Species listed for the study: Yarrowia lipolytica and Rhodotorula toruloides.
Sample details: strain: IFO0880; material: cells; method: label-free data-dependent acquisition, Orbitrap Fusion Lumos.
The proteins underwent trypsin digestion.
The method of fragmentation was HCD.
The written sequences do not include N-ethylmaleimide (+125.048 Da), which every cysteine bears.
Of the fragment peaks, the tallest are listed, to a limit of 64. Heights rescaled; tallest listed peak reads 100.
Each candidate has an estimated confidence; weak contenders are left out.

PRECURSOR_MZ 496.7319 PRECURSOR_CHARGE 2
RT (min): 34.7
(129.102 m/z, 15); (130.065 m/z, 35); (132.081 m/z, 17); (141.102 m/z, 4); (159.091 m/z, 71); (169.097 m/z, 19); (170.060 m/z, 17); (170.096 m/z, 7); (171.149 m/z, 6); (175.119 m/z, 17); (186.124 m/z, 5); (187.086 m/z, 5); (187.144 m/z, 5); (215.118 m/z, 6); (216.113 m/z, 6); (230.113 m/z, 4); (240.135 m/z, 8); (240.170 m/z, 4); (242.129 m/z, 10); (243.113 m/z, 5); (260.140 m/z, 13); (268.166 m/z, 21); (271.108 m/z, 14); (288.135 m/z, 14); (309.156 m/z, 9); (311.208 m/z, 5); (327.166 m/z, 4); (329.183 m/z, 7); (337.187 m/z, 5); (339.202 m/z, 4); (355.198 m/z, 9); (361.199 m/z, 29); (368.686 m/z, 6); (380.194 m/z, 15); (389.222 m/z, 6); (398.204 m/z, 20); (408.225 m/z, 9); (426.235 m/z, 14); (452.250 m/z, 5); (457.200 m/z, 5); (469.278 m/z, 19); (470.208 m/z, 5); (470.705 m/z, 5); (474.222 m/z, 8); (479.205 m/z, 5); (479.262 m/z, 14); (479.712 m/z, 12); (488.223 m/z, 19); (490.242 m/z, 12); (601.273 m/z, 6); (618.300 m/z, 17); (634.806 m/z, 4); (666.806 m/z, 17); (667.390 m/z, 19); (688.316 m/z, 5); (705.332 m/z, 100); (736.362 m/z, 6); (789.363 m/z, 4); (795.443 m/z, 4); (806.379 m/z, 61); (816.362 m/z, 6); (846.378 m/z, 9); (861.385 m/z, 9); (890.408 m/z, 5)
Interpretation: WTSQEWR (confidence 0.99)
Modified residues: none; Molecular formula: C45H61N13O13; Calculated monoisotopic mass: 991.4512 Da; Precursor error: -1.9 ppm; Bond coverage: 6 of 6; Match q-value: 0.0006; Neutral mass: 991.449 Da; Residues the ladder does not order: none
Fragment ions: y1+ at 175.119, y2+ at 361.199, y3+ at 490.242, y4+ at 618.300, y5+ at 705.332, y6+ at 806.379, b2+ at 288.135, y4-NH3+ at 601.273, a2+ at 260.140, p-NH3++ at 488.223, imm. W at 159.091